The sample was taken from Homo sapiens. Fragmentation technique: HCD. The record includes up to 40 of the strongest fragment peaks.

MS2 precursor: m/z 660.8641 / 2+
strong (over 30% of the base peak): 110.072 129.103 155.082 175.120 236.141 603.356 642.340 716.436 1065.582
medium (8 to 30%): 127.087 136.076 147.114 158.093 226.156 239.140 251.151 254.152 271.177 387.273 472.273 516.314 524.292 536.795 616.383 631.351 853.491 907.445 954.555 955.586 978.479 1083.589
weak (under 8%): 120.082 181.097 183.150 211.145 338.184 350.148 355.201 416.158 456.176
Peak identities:
110.07,imm H
158.09,y1-NH3
175.12,y1
211.15,a2
239.14,b2
251.15,int(HI)
271.18,y2-NH3
338.18,int(HIS)
387.27,y3
516.31,y4
603.36,y5
716.44,y6
853.49,y7
954.56,y8
1065.58,y9-NH3
Leading candidate: (+42.01)-PVQTHISEVIR, probable
Modifications: acetylation on the N-terminus
Calculated mass: 1319.7197 Da
Intensity explained: 53%
Source protein: Serine/threonine-protein phosphatase 6 regulatory subunit 2 (PPP6R2, O75170)
Protein's organism: Homo sapiens